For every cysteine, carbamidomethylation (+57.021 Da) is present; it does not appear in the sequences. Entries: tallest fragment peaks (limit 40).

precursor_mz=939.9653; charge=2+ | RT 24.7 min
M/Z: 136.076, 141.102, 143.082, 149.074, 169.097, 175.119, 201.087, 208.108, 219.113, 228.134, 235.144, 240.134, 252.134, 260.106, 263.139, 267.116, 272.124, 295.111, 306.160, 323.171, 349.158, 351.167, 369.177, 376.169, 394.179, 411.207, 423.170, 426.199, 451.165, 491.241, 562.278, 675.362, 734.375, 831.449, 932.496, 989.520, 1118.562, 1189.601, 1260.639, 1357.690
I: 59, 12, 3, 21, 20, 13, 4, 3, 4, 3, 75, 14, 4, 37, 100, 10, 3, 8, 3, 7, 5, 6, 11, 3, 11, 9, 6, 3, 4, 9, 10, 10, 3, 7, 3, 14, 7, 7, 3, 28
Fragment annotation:
| m/z | ion |
|---|---|
| 175.119 | y1 |
| 306.160 | y2 |
| 491.241 | y5 |
| 562.278 | y6 |
| 675.362 | y7 |
| 831.449 | y9 |
| 932.496 | y10 |
| 989.520 | y11 |
| 1118.562 | y12 |
| 1189.601 | y13 |
| 1260.639 | y14 |
| 1357.690 | y15 |
| 263.139 | b2 |
| 394.179 | b3 |
| 734.375 | y16-H2O^2 |
| 376.169 | b3-H2O |
| 235.144 | a2 |
| 141.102 | int PA-CO |
| 143.082 | int AA |
| 169.097 | int PA |
| 201.087 | int AE |
| 240.134 | int PAA |
| 260.106 | int MQ |
| 267.116 | int YM-CO |
| 272.124 | int AAE |
| 295.111 | int YM |
| 369.177 | int PAAE |
| 423.170 | int YMQ |
| 426.199 | int PAAEG |
| 136.076 | immonium Y |
Proposed peptide: VYMQPAAEGTGVIAGGAMR [99%]
Mass error: +1.7 ppm
Intensity explained: 88%
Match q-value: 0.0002
Protein match: Small ribosomal subunit protein uS5 (rpsE, A0A191W6H3)
Residues: 94-112
Species: Vibrio anguillarum

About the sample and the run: The sample is from Vibrio anguillarum. Proteolytic enzyme: trypsin. Acquisition details: instrument Q Exactive, fragmentation HCD.